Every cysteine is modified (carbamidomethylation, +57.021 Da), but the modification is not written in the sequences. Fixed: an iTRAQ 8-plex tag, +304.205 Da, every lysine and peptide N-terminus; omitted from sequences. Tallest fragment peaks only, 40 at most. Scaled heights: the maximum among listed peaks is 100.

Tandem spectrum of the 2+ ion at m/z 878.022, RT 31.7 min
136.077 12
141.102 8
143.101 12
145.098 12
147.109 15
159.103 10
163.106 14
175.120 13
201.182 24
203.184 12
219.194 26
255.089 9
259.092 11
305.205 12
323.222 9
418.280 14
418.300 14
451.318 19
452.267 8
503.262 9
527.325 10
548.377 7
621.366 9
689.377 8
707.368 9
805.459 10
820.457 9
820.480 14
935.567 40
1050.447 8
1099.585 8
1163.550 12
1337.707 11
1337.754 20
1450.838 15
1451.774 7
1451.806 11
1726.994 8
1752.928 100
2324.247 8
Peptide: LSN[+0.9840]SLPTPIPIAAR
Confidence: more likely than not
Precursor neutral mass: 1754.029 Da
Explained peaks: [(175.12, "y1"), (935.57, "y9"), (1337.75, "y13"), (418.30, "b1"), (820.48, "b5"), (689.38, "b4-H2O")]

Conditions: This one is from Arachis hypogaea. Sample details: run type: fraction series; material: shell; extract: high-pH reversed-phase peptide fraction; itraq channels: mixed treatment conditions. Digest: trypsin. Instrument | TripleTOF 5600.